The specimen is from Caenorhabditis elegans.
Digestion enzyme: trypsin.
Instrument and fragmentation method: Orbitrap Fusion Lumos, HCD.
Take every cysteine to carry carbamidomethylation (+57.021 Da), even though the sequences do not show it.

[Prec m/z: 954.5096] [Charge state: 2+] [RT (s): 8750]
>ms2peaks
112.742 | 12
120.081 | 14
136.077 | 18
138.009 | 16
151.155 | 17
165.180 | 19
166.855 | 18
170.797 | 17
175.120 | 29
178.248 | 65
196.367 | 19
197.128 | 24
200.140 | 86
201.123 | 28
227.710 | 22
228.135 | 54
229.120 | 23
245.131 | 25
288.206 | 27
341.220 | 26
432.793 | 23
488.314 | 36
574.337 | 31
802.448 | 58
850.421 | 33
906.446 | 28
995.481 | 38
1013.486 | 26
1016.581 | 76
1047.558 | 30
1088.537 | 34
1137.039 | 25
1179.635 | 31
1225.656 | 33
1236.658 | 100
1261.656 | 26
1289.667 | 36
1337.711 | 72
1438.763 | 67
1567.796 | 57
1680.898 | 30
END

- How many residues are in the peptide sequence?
  Number of residues: 17.

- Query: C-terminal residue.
  Arginine, written R.

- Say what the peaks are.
  136.077 -> immonium Y; 175.120 -> y1; 200.140 -> a2; 201.123 -> VT internal; 228.135 -> b2; 229.120 -> EV internal; 341.220 -> b3; 574.337 -> y5; 802.448 -> y7; 1016.581 -> y9; 1179.635 -> y10; 1236.658 -> y11; 1337.711 -> y12; 1438.763 -> y13; 1567.796 -> y14; 1680.898 -> y15

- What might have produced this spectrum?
  1. NLLETTGYTIEVTIGQR	very high, 99%

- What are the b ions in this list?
  b2 and b3.

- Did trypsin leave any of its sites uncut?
  Zero.

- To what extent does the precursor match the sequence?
  The theoretical m/z is 954.5073, which gives an error of +2.4 ppm.

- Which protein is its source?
  RRM domain-containing protein (hrpr-1, Q9NLD1), residues 163 to 179.